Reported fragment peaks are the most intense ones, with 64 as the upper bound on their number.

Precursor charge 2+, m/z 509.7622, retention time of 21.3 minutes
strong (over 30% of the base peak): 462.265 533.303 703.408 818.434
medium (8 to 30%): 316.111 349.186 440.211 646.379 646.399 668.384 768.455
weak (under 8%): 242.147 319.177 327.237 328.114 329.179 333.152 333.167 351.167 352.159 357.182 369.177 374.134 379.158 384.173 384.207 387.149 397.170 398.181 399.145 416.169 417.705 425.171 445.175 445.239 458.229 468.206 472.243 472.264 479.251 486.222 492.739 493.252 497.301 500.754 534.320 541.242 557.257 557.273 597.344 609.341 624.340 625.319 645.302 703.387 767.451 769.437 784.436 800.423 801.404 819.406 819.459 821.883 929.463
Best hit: AEDGLALSSR
Confidence: almost certain, 99%
Modifications: none
Elemental formula: C41H71N13O17
Bonds covered: 6 of 9
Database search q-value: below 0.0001
Protein: Pantothenate synthetase (panC, Q9A6C8)
Species: Caulobacter vibrioides
Stretches of unproven order: A1-E2, S8-R10
Fragment matches: 349.186 = y3, 462.265 = y4, 533.303 = y5, 646.379 = y6, 703.408 = y7, 818.434 = y8, 316.111 = b3, 486.222 = b5, 557.257 = b6, 445.239 = y4-NH3, 800.423 = y8-H2O, 801.404 = y8-NH3, 929.463 = y9-H2O, 468.206 = b5-H2O, 500.754 = precursor-H2O 2+, 242.147 = internal GLA

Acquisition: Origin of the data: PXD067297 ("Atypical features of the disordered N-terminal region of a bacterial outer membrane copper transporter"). The sample originates from Caulobacter vibrioides NA1000. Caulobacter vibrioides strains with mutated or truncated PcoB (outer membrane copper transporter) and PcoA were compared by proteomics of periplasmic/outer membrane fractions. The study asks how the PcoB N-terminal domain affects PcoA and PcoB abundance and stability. Sample conditions: strain: NA1000; medium: PYE. Digest: trypsin. These spectra were measured on timsTOF Pro.